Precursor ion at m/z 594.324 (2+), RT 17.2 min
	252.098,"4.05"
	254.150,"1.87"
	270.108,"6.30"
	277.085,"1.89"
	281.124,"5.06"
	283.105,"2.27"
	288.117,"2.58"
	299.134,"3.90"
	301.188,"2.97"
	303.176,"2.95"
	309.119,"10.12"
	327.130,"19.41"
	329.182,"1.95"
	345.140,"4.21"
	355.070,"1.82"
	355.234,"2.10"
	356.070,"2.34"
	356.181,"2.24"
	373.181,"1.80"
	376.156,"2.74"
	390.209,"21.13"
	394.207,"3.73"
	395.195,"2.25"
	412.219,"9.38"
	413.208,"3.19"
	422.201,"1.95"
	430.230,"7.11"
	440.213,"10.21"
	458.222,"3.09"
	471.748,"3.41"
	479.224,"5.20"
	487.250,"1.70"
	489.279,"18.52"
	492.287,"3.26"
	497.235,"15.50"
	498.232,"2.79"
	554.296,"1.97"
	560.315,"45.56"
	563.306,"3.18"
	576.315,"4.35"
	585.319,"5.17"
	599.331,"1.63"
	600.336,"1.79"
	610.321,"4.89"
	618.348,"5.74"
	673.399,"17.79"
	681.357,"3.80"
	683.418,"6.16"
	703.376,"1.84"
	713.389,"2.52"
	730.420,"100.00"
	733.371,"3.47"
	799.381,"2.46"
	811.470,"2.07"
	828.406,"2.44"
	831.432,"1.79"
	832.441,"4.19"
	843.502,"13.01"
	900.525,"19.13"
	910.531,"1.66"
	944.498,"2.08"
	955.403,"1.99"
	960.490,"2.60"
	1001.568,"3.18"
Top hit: EGTGLGLAVSQR
Probability: 99%
Competing matches: none
Modifications: none; Elemental formula: C49H86N16O18; Bond coverage: 9 of 11; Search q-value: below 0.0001; Precursor neutral mass: 1186.633 Da; Residues whose order the peaks leave open: E1-G2, Q11-R12
Matched peaks: 303.176 = y2, 390.209 = y3, 489.279 = y4, 560.315 = y5, 673.399 = y6, 730.420 = y7, 843.502 = y8, 900.525 = y9, 1001.568 = y10, 288.117 = b3, 345.140 = b4, 458.222 = b5, 373.181 = y3-NH3, 713.389 = y7-NH3, 492.287 = y10-H2O++, 270.108 = b3-H2O, 327.130 = b4-H2O, 440.213 = b5-H2O, 497.235 = b6-H2O, 610.321 = b7-H2O, 681.357 = b8-H2O, 430.230 = a5, 585.319 = prec-H2O++, 329.182 = internal GTGL
Apparently also in the isolation window: LLQVDPSTVSK/2 at m/z 593.84, with 355.234 = b3, 618.348 = y6, 733.371 = y7, 832.441 = y8

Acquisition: Species of origin: Myxococcus xanthus. The study asks how the diguanylate cyclase DmxA is recruited to the cell division site in Myxococcus xanthus and how its cytokinesis-timed c-di-GMP burst yields phenotypically similar daughter cells. Proximity labelling with miniTurbo-tagged baits (DmxA, FtsK) versus an sfGFP-miniTurbo control was used in cephalexin-treated cells to find divisome partners. Sample details: material: cells; treatment: biotin 100 µM and cephalexin 35 µg/ml; time: 4 h; medium: 1% CTT liquid medium; extract: streptavidin enrichment of biotinylated proteins, on-bead tryptic digest. Peptides were produced with trypsin as the protease. Spectra were recorded on Orbitrap Exploris 480 using HCD fragmentation.